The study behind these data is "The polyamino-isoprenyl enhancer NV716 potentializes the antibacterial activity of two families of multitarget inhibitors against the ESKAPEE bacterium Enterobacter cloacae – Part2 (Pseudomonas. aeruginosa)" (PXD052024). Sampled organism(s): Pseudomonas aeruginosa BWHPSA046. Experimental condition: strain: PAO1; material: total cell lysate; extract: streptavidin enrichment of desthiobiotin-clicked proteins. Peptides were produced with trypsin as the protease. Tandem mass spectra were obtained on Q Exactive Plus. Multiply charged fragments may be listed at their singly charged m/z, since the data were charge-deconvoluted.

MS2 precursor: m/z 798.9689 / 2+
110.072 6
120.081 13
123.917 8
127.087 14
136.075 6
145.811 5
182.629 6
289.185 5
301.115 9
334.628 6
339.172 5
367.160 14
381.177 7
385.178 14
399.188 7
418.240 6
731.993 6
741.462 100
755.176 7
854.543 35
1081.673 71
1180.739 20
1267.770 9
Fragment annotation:
399.188	b4-18
418.240	y4
741.462	y7
854.543	y8
1081.673	y10
1180.739	y11
1267.770	y12
Candidate: ESLSVNLLPILGSVR - fairly confident
Modifications: none | Elemental formula: C71H125N19O22 | Theoretical neutral mass: 1595.9247 Da | Mass error: -0.9 ppm | Matched intensity: 66% | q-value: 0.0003 | Order not fixed by the main ion series: E1-L3, N6-L7, P9-L11, G12-R15